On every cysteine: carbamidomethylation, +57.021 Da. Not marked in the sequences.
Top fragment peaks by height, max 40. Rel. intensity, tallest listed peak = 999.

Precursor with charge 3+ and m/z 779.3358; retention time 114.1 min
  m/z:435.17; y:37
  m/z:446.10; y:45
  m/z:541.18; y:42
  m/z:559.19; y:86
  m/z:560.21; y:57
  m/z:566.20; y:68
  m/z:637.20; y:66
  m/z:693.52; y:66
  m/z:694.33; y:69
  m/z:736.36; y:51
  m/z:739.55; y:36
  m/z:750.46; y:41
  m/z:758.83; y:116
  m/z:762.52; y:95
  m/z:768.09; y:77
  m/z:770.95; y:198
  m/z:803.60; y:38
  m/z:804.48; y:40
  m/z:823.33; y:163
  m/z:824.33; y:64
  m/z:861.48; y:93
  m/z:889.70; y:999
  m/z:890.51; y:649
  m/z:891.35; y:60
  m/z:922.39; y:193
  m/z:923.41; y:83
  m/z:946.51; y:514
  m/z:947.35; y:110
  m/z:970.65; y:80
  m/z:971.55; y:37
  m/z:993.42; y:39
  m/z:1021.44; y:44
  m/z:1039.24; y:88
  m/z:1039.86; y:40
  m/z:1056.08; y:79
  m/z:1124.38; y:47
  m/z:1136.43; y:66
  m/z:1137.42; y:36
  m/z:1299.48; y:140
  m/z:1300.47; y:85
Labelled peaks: nothing assigned
First choice: unidentified

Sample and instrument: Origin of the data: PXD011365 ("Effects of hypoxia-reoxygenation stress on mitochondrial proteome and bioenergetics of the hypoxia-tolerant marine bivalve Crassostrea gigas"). Sample species: Magallana gigas. The proteins had been digested by trypsin. The method of fragmentation was CID. Fragment tolerance: 0.5 m/z.